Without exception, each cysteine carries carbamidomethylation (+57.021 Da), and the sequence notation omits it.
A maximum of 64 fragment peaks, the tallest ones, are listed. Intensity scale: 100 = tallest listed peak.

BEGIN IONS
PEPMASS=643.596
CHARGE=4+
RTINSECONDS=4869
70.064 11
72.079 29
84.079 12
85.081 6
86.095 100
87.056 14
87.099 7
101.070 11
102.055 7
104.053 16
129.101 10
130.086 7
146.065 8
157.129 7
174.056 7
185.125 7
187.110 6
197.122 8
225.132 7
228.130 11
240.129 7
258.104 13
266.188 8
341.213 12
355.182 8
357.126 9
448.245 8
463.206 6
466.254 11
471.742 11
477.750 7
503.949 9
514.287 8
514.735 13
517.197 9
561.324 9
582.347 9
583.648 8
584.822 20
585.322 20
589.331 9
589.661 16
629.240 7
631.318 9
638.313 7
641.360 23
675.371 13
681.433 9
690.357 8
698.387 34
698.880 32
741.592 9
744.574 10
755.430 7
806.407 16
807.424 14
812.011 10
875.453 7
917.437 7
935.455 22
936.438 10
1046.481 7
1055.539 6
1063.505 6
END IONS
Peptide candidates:
* KVFLHSDDLLLNLQEMNLETAK - 0.99
Mods: none
Molecular formula: C114H187N29O36S
Theoretical neutral mass: 2570.3414 Da
Cleavages seen: 11 of 21
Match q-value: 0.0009
Residues the ladder does not order: K1-D8, E19-K22
Fragment ions:
| m/z | ion |
|---|---|
| 448.245 | y4 |
| 561.324 | y5 |
| 675.371 | y6 |
| 806.407 | y7 |
| 935.455 | y8 |
| 1063.505 | y9 |
| 471.742 | b8++ |
| 1055.539 | b9 |
| 584.822 | b10++ |
| 641.360 | b11++ |
| 698.387 | b12++ |
| 589.331 | b15+++ |
| 129.101 | y1-H2O |
| 130.086 | y1-NH3 |
| 917.437 | y8-H2O |
| 1046.481 | y9-NH3 |
| 72.079 | immonium V |
| 86.095 | immonium L/I |
| 87.056 | immonium N |
| 101.070 | immonium Q |
| 102.055 | immonium E |
| 104.053 | immonium M |
| 87.099 | immonium L/I isotope |
| 585.322 | b10++ isotope |
| 589.661 | b15+++ isotope |

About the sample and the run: The sample is from Morus alba. Experimental condition: material: suspension culture cells; extract: total protein, phenol extraction, tryptic digest. Digestion of the proteins employed trypsin. The fragmentation method was CID, and the measurements were made on 6550 iFunnel Q-TOF LC/MS.